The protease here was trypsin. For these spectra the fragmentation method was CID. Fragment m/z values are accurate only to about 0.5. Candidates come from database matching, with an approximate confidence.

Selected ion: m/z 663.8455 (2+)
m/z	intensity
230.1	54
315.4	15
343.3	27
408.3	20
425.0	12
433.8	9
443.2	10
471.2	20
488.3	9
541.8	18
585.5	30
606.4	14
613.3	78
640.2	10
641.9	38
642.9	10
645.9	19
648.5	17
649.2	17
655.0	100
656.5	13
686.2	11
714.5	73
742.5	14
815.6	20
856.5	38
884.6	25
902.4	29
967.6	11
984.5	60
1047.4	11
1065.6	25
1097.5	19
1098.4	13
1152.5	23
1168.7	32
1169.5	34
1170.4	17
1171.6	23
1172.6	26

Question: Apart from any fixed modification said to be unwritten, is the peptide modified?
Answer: Yes. To be listed: a TMT 6/10/11-plex tag on the N-terminus.

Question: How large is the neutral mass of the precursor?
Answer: It is 1325.676 Da, since (m/z − 1.00728) × 2 gives that value.

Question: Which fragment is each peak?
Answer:
425.0	y3 +YSR
613.3	y5 +TS
742.5	y6 +E
856.5	y7 +N
984.5	y8 +Q
343.3	b1 +[+229.1629]-L
471.2	b2 +Q
585.5	b3 +N
714.5	b4 +E
815.6	b5 +T
902.4	b6 +S
1065.6	b7 +Y
1152.5	b8 +S
408.3	y3-NH3
884.6	b6-H2O
1047.4	b7-H2O
315.4	a1
443.2	a2
655.0	precursor-H2O(2+)

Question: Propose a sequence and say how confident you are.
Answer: [+229.1629]-LQNETSYSR - very strong

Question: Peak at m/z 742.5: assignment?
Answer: m/z 742.5 represents y6, namely the last 6 residues (ETSYSR), charge 1+.

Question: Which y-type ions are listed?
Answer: y3, y5, y6, y7 and y8.